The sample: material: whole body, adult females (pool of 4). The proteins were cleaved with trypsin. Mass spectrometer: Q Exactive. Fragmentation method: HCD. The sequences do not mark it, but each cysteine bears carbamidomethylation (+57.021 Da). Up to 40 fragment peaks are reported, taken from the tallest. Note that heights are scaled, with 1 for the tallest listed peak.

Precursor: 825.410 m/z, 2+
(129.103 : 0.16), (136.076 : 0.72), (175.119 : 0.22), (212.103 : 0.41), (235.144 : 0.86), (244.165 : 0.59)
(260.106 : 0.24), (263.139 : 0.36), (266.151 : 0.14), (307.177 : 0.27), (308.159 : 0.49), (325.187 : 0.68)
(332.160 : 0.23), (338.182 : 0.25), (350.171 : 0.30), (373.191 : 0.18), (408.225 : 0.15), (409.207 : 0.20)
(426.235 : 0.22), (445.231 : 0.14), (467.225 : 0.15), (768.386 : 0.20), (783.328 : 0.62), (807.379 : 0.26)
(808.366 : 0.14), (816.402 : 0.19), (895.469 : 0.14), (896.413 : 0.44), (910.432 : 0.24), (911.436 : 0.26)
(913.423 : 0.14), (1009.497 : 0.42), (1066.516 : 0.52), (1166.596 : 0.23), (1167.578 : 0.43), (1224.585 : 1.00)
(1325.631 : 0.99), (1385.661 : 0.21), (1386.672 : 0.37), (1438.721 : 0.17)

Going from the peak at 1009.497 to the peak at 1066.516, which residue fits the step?
The spacing of 57.019 matches glycine (G), whose residue mass is 57.021.

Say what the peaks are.
y(11) = 1224.585, y(12) = 1325.631, Y immonium = 136.076, b(3) = 325.187, y(6) = 783.328, y(9) = 1066.516, b(3)-NH3 = 308.159, y(7) = 896.413, y(8) = 1009.497, b(2) = 212.103, b(3)-H2O = 307.177, y(2) = 338.182, y(1) = 175.119, b(4) = 426.235, b(4)-NH3 = 409.207, y(14)^2+ = 768.386, p-H2O^2+ = 816.402, y(13) = 1438.721, y(3) = 467.225, b(4)-H2O = 408.225

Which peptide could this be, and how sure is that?
NPLTGTGLISNDEYR
Certainty: very high, 99%

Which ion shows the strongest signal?
That peak, m/z 1224.585, is y(11): the last 11 residues (GTGLISNDEYR), charge 1+.

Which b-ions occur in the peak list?
b2, b3 and b4.

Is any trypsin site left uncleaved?
Missed cleavages: none.